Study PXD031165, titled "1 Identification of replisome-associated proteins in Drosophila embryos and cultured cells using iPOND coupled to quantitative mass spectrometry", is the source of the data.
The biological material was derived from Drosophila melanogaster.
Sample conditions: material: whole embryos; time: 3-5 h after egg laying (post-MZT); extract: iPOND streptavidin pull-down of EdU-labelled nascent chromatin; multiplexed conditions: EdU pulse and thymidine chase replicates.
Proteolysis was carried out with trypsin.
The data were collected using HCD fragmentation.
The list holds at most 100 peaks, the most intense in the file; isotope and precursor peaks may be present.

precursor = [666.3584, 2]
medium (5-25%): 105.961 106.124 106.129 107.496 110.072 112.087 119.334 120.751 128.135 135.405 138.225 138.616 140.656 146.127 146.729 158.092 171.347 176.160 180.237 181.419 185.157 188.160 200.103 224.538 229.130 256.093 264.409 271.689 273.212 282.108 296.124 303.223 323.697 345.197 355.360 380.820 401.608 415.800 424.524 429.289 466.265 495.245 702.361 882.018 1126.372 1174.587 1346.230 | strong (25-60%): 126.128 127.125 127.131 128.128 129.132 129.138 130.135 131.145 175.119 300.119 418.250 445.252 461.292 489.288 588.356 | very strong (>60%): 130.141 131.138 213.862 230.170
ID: (+229.16)-TSAVPSDAQAR - 98%
Modified residues: a TMT 6/10/11-plex tag on the N-terminus
Formula: C52[13C]4H95N16[15N]O20
Calculated mass: 1330.7044 Da
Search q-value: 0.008
Precursor neutral mass: 1330.702 Da
Stretches of unproven order: T1-S2, P5-D7, A8-A10
Peak labels:
* 130.141 = tag reporter
* 131.138 = tag reporter
* 230.170 = intact tag
* 445.252 = y4
* 129.132 = tag reporter
* 175.119 = y1
* 130.135 = tag reporter
* 588.356 = b4
* 129.138 = tag reporter
* 128.128 = tag reporter
* 126.128 = tag reporter
* 418.250 = b2
* 127.125 = tag reporter
* 127.131 = tag reporter
* 300.119 = internal-PSD
* 489.288 = b3
* 131.145 = tag reporter
* 461.292 = a3
* 128.135 = tag reporter
* 158.092 = y1-NH3
* 303.223 = a1
* 282.108 = internal-PSD-H2O
* 229.130 = y2-NH3
* 112.087 = imm. R-NH3